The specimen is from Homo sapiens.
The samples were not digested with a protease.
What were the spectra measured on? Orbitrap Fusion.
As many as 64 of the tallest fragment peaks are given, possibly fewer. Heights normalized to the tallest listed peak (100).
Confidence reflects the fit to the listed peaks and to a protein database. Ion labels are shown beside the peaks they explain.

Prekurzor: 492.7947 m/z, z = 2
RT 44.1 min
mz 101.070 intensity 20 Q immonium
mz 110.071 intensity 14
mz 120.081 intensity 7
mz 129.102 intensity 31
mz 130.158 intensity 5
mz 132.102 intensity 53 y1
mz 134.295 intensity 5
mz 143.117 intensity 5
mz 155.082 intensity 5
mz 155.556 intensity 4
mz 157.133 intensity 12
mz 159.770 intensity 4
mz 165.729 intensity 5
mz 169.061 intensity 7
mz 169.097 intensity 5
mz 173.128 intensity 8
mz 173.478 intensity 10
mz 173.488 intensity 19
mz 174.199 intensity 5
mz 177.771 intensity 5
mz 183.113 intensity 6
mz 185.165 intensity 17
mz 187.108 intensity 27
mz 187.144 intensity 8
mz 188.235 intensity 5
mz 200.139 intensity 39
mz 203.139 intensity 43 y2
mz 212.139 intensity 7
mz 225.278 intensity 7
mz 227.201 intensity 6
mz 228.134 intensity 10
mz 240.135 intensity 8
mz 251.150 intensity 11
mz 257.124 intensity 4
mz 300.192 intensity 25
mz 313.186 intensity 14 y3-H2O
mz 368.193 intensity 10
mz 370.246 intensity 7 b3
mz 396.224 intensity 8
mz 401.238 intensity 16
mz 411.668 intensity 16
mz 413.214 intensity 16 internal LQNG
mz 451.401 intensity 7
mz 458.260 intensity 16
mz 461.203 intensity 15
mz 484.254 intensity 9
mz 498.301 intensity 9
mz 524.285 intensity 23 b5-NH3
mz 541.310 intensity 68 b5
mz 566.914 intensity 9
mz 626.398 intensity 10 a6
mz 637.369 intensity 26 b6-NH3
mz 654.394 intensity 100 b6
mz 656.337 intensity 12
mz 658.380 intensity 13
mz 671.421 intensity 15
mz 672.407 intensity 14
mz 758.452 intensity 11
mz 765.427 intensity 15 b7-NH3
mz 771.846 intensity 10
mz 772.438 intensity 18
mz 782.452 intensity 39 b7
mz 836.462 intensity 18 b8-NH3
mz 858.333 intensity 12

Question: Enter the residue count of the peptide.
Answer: The peptide is 9 residues long.

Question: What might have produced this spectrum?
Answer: KLQNGLQAL
Probability: 0.95

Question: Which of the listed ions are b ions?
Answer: b3, b5, b6 and b7.

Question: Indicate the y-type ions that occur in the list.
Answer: y1 and y2.

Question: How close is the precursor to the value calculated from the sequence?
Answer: The calculated value is m/z 492.7955, and the resulting error is -1.6 ppm.

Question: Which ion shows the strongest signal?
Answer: m/z 654.394 corresponds to b6, i.e. the first 6 residues (KLQNGL), charge 1+.